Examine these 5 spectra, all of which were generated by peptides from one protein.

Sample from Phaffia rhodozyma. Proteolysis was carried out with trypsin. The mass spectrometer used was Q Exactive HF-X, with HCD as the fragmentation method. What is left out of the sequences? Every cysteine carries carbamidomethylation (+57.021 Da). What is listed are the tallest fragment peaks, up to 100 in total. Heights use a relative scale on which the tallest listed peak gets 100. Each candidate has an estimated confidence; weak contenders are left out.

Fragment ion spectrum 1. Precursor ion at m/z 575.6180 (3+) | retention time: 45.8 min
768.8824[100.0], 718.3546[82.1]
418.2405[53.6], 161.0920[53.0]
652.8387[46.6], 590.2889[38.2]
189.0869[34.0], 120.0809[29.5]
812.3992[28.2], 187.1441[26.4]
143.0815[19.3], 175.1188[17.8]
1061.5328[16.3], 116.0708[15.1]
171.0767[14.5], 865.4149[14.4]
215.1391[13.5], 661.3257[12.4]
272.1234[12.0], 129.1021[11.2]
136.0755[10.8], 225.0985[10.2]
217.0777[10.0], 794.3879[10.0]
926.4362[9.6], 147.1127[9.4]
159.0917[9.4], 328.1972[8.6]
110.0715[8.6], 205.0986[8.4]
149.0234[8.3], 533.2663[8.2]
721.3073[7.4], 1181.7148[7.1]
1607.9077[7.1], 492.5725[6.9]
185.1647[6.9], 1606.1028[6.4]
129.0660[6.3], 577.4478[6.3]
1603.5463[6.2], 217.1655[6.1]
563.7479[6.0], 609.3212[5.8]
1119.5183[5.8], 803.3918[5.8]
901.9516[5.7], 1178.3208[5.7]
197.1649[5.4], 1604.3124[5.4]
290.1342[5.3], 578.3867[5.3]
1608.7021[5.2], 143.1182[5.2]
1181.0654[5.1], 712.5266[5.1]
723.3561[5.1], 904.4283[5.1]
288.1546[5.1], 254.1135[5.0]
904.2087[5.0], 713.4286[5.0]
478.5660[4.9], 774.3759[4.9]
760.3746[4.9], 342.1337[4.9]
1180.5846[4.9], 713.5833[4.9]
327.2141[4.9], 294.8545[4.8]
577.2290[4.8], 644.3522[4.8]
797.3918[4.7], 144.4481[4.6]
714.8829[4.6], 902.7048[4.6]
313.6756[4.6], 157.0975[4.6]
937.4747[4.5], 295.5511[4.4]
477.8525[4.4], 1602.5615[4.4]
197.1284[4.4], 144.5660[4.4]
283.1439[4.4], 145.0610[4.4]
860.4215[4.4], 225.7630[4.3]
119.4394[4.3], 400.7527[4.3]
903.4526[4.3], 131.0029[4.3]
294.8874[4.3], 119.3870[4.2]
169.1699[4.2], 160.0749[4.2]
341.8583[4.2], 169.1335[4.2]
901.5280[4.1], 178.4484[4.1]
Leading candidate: TSTMSRPVFGAGDGSVR (99%)
Annotation: y15^2+ at 768.8824, y4 at 418.2405, a2 at 161.0920, y13^2+ at 652.8387, y6 at 590.2889, b2 at 189.0869, imm. F at 120.0809, y16^2+ at 812.3992, y1 at 175.1188, y11 at 1061.5328, b2-H2O at 171.0767, y9 at 865.4149, y7 at 661.3257, b3-H2O at 272.1234, int FG at 205.0986, y5 at 533.2663, int GA at 129.0660, y12^2+ at 609.3212, y16-H2O^2+ at 803.3918, b3 at 290.1342, y15-NH3^2+ at 760.3746, int PV at 197.1284, int GS at 145.0610, b8 at 860.4215, int PV-CO at 169.1335

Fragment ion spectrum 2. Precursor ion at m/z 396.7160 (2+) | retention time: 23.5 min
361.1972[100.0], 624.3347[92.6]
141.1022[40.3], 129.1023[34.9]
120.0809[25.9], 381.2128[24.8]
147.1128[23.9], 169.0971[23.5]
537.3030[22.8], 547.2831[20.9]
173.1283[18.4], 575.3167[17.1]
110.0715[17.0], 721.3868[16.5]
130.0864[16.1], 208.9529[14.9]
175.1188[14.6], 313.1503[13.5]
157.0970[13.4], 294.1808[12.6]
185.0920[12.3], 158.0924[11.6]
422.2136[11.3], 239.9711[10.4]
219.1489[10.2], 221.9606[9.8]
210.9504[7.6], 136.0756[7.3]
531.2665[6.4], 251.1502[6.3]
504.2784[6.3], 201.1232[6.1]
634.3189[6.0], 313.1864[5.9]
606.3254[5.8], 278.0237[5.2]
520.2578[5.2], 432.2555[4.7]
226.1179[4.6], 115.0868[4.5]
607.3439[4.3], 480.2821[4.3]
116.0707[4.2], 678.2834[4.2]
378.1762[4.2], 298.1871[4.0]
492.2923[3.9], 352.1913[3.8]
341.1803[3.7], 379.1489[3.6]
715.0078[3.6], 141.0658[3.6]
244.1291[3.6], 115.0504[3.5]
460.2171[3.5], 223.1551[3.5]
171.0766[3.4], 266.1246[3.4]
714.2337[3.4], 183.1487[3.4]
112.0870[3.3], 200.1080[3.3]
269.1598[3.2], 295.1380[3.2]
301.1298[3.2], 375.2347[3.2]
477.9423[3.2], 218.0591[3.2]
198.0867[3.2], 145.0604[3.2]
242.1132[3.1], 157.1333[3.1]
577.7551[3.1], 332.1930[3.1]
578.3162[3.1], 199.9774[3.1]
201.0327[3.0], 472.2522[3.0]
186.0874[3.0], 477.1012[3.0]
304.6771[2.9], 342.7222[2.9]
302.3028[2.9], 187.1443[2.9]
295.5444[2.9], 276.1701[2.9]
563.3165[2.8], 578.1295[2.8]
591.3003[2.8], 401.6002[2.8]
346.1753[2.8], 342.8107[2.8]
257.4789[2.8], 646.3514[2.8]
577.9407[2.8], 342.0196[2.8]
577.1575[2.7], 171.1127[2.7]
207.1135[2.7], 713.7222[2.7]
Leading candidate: APSGVSFK (99%)
Annotation: y7^2+ at 361.1972, y6 at 624.3347, a2 at 141.1022, y1-H2O at 129.1023, imm. F at 120.0809, y3 at 381.2128, y1 at 147.1128, b2 at 169.0971, y5 at 537.3030, y7 at 721.3868, y1-NH3 at 130.0864, b4 at 313.1503, int GV at 157.0970, y2 at 294.1808, int PS at 185.0920, y6-H2O at 606.3254, int SGV-H2O at 226.1179, y4 at 480.2821, y7-H2O^2+ at 352.1913, int PSGV at 341.1803, int SGV at 244.1291, b4-H2O at 295.1380, int SG at 145.0604, int PSG at 242.1132, y2-H2O at 276.1701

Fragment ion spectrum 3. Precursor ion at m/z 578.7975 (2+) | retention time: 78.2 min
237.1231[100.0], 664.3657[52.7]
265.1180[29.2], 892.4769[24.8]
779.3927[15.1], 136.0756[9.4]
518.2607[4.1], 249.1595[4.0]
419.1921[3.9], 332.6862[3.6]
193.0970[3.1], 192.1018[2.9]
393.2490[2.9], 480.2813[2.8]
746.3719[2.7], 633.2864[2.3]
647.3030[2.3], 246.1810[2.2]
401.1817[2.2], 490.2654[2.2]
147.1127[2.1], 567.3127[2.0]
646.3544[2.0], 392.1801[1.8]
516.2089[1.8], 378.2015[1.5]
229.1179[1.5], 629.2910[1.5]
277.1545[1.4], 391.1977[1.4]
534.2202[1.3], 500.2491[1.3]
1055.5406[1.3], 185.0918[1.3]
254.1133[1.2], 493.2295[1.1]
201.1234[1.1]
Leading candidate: TYLDPSSFVK (99%)
Annotation: a2 at 237.1231, y6 at 664.3657, b2 at 265.1180, y8 at 892.4769, y7 at 779.3927, imm. Y at 136.0756, int PSSFV at 518.2607, int YL-CO at 249.1595, int PSSF at 419.1921, y6^2+ at 332.6862, y3 at 393.2490, y4 at 480.2813, y2 at 246.1810, y1 at 147.1127, y5 at 567.3127, y6-H2O at 646.3544, int YLD at 392.1801, b3 at 378.2015, int LD at 229.1179, int YL at 277.1545, y9 at 1055.5406, int PS at 185.0918, b4 at 493.2295, int LD-CO at 201.1234

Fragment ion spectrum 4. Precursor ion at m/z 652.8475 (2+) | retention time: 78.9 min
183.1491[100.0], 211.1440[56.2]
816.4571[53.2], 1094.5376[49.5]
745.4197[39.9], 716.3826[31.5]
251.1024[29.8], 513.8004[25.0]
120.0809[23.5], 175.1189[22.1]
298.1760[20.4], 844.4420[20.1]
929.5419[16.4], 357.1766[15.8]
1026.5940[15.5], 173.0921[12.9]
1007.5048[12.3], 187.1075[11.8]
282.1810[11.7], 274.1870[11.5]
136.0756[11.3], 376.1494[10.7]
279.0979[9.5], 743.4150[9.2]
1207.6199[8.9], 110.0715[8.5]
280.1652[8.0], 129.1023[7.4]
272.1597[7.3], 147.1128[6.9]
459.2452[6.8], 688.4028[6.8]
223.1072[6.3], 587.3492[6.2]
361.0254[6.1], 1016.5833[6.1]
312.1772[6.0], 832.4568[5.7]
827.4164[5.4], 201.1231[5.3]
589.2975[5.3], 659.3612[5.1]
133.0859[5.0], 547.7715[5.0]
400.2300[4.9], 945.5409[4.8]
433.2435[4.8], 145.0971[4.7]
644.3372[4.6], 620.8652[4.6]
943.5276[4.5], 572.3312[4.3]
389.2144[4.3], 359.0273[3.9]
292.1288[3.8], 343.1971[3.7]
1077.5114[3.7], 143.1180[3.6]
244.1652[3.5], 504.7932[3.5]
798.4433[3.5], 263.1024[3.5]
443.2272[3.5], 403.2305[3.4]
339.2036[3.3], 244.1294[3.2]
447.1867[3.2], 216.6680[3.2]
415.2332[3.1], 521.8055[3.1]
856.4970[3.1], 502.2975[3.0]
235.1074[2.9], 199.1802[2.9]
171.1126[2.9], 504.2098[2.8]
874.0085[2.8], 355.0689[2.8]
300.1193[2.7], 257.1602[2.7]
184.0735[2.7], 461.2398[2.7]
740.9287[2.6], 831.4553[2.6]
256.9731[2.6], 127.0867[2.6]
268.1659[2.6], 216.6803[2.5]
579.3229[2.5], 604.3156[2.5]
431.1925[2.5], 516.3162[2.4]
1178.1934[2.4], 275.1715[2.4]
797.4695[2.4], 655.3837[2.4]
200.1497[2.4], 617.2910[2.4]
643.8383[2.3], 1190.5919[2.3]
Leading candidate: DYPLAGTALEVR (99%)
Annotation: y8 at 816.4571, y7 at 745.4197, a2 at 251.1024, y10^2+ at 513.8004, y1 at 175.1189, y9 at 929.5419, y10 at 1026.5940, int PLA at 282.1810, y2 at 274.1870, imm. Y at 136.0756, b3 at 376.1494, b2 at 279.0979, y6 at 688.4028, y5 at 587.3492, a6 at 589.2975, precursor-NH3^2+ at 644.3372, int LAGT at 343.1971, y10-H2O^2+ at 504.7932, y8-H2O at 798.4433, y3 at 403.2305, int PLAG at 339.2036, y2-NH3 at 257.1602, y4 at 516.3162, b6 at 617.2910, precursor-H2O^2+ at 643.8383

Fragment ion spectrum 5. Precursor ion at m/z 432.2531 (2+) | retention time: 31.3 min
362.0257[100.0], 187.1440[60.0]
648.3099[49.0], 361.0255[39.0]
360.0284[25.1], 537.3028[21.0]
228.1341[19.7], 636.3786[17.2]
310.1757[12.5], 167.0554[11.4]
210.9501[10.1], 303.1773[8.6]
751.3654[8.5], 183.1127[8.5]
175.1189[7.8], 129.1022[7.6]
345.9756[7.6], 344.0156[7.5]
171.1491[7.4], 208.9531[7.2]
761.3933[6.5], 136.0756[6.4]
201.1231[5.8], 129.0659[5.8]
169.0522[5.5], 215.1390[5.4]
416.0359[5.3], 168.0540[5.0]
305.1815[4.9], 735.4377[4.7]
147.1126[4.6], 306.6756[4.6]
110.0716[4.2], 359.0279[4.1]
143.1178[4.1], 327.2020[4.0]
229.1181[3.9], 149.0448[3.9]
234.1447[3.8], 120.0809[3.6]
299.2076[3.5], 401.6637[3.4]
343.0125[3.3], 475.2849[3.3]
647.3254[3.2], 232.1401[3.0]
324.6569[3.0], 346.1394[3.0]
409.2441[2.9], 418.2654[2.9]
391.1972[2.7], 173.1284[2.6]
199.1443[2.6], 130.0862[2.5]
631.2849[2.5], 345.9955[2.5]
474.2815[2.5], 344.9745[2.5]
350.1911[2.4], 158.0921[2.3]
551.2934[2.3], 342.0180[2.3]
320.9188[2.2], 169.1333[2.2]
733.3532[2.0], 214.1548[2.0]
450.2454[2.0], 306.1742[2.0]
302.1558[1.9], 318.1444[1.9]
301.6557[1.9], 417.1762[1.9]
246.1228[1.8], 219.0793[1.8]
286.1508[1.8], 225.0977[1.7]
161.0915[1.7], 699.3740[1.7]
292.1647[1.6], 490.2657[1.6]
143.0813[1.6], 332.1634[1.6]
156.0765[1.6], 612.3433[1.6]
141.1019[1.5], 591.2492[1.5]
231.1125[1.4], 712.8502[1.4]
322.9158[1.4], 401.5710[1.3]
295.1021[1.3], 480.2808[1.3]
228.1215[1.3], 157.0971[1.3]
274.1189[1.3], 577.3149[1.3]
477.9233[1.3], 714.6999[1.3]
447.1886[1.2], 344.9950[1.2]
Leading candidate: GAVVGAVYK (99%)
Annotation: y5 at 537.3028, b3 at 228.1341, y2 at 310.1757, y1-H2O at 129.1022, imm. Y at 136.0756, b2 at 129.0659, y7 at 735.4377, y1 at 147.1126, b4 at 327.2020, a4 at 299.2076, y3 at 409.2441, y1-NH3 at 130.0862, y2-H2O at 292.1647, y4 at 480.2808

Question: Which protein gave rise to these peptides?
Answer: Voltage-dependent ion-selective channel (A0A0F7SW09).

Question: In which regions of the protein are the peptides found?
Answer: DYPLAGTALEVR (23-34), APSGVSFK (37-44), GAVVGAVYK (113-121), TYLDPSSFVK (227-236), TSTMSRPVFGAGDGSVR (746-762).

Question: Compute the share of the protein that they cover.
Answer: 56 of its 1167 residues (5%).